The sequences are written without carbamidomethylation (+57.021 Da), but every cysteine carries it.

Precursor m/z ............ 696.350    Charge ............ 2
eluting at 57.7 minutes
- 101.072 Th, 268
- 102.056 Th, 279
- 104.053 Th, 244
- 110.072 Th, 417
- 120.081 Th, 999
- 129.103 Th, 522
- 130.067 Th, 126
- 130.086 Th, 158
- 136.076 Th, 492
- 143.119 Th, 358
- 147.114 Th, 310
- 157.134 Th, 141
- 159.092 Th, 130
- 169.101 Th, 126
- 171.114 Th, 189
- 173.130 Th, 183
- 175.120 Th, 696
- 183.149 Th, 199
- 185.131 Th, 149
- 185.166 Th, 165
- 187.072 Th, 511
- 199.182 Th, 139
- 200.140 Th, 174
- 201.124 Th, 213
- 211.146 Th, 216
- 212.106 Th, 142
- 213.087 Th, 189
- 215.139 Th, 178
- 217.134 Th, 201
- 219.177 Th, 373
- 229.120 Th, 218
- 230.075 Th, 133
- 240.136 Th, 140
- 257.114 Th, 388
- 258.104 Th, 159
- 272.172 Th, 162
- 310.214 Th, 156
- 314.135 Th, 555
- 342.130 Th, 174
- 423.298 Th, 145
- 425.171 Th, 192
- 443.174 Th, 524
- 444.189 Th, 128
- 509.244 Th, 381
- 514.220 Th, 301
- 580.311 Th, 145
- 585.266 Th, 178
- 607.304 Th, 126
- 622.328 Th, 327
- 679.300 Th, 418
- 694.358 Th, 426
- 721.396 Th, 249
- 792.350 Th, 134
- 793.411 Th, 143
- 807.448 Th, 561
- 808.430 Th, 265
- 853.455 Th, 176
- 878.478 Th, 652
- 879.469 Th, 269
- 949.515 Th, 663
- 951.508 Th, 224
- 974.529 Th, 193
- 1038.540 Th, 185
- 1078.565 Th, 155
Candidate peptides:
1. (+27.99)-DLGEAALNEYLR - probable
Chemical formula: C60H94N16O22
Calculated mass: 1390.6729 Da
Matched intensity: 36%
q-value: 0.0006
Species: Homo sapiens
Fragment assignments: 175.12 y1, 580.31 y4, 694.36 y5, 807.45 y6, 878.48 y7, 949.52 y8, 1078.57 y9, 257.11 b2, 314.14 b3, 443.17 b4, 514.22 b5, 585.27 b6, 425.17 b4-H2O, 229.12 a2, 102.06 imm. E, 136.08 imm. Y

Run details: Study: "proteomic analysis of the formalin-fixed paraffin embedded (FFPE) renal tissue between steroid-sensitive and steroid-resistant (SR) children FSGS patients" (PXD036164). Sample species: Homo sapiens. Conditions of this sample: material: kidney biopsy, formalin-fixed paraffin-embedded; clinical group: focal segmental glomerulosclerosis (children). Protease for the digest: trypsin. Peptides were fragmented with HCD and the spectra were recorded on Q Exactive HF.